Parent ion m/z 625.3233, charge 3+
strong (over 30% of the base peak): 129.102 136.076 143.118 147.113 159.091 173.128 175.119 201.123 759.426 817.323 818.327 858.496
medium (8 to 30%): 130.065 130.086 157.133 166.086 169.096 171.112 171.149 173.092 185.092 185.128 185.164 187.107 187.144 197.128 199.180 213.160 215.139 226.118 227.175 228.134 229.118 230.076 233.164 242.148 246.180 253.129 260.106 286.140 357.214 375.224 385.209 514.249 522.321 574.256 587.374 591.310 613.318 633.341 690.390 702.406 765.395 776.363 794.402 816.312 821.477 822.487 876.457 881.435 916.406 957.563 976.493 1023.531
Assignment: [Carbamidomethyl]-MSINAEDVVVGDLVEVK
ID confidence: toss-up
Neutral mass: 1872.948 Da
Peak assignments: 759.426: y7, 858.496: y8, 129.102: y1-18, 818.327: b7, 147.113: y1, 357.214: y3-18, 130.086: y1-17, 246.180: y2, 957.563: y9, 587.374: y5, 286.140: internal GDL, 375.224: y3, 385.209: internal VGDL, 702.406: y6, 574.256: b5

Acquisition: The sample comes from Mus musculus. Conditions of this sample: genotype: wild type. For digestion, trypsin was used. Note that the data were acquired on Q Exactive Plus with HCD fragmentation.